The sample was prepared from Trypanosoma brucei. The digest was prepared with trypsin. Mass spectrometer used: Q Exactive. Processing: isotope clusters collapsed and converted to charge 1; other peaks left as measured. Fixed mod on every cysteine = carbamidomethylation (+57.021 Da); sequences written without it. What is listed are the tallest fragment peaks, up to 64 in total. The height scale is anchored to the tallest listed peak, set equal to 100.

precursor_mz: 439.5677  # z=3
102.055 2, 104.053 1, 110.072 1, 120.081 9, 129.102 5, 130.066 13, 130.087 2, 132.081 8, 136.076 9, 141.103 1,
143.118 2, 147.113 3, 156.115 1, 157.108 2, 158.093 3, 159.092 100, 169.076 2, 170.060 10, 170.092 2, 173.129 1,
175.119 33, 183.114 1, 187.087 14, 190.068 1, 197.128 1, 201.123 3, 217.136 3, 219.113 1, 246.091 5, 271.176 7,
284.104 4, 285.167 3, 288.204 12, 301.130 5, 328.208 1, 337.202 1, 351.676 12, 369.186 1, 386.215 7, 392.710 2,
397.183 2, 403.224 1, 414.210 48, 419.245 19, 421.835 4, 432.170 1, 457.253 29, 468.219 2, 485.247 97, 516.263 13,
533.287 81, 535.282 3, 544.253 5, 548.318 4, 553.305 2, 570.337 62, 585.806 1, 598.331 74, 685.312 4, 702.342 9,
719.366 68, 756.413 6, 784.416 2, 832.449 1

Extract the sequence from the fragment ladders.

Charge 3+ and m/z 439.5677 put the neutral mass of the precursor at 1315.681 Da.

From a start of water plus a proton (19.018), the y ions read from the C-terminal end:
y1 175.119: +156.101 = R
y2 288.204: +113.085 = L/I
y3 419.245: +131.041 = M
y4 533.287: +114.042 = N
y5 719.366: +186.079 = W
y6 832.449: +113.083 = L/I
Intact peptide (MH+) less the final y ion: 484.24 = a gap of unknown composition

Here is the b series, read from the N-terminus and starting from a proton (1.007):
b ion 285.167: +284.160 = a gap that may be Q + R (this step gives no order)
b ion 414.210: +129.043 = E
b ion 485.247: +71.037 = A
b ion 598.331: +113.084 = L/I
b ion 784.416: +186.085 = W

The steps fix [gap 284.160]EALWNMLR, where a mass stands for residues that they leave open. Each L may be isoleucine.

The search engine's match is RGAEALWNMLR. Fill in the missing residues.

RGA weighs 284.160, for the gap of 284.160.
The whole peptide comes to 1315.682 Da, against 1315.681 measured.

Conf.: very high
Annotation: 175.119 is y1, 288.204 is y2, 419.245 is y3, 533.287 is y4, 719.366 is y5, 832.449 is y6, 285.167 is b3, 414.210 is b4, 485.247 is b5, 598.331 is b6, 784.416 is b7, 392.710 is b7 2+, 157.108 is y1-H2O, 158.093 is y1-NH3, 271.176 is y2-NH3, 516.263 is y4-NH3, 702.342 is y5-NH3, 351.676 is y5-NH3 2+, 397.183 is b4-NH3, 468.219 is b5-NH3, 386.215 is a4, 457.253 is a5, 570.337 is a6, 756.413 is a7, 246.091 is int NM, 301.130 is int WN, 432.170 is int WNM, 102.055 is imm E, 104.053 is imm M, 159.092 is imm W